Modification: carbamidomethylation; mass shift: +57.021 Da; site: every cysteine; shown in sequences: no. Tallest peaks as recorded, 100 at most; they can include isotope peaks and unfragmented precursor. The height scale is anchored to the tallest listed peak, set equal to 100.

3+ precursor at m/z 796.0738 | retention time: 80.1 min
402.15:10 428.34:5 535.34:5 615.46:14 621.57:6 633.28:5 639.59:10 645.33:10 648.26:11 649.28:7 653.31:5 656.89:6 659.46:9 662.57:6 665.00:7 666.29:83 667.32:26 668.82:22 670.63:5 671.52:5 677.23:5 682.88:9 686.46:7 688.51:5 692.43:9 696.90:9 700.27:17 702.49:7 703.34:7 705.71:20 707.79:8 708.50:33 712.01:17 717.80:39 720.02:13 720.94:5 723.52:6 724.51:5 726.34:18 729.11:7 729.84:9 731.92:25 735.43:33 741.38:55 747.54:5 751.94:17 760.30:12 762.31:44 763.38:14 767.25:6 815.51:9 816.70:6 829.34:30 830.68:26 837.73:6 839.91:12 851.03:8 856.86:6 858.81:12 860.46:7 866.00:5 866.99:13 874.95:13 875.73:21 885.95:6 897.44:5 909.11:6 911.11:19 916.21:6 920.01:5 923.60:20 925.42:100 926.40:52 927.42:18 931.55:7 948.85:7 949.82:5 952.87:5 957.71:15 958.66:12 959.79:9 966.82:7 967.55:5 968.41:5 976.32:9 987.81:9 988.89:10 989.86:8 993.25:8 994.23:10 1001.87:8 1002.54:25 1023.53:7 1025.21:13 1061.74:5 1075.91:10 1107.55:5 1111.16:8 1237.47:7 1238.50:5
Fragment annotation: b3 402.15 | b11(2+) 639.59 | y6-NH3 653.31 | y19(3+) 700.27 | b19(3+) 717.80 | b6 726.34 | b20(3+) 741.38 | b14(2+) 815.51 | b15(2+) 858.81 | y16(2+) 909.11 | y17(2+) or b17-H2O(2+) 957.71 | y18(2+) or b18-H2O(2+) 993.25 | b18(2+) 1001.87 | b19(2+) 1075.91 | b20(2+) 1111.16 | y11 1237.47 | y11 13C 1238.50
Plausible peptides:
#1 (+42.01)-MDLAPRPLGRQHSKSQSAFAF: 99%
Elemental formula: C105H164N32O30S | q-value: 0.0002

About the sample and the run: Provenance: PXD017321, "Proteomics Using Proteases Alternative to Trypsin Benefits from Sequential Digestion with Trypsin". Source organism: Schizosaccharomyces pombe OY26. Data were collected with CID fragmentation on LTQ Orbitrap Elite. Expect fragment mass errors of up to 0.5 m/z.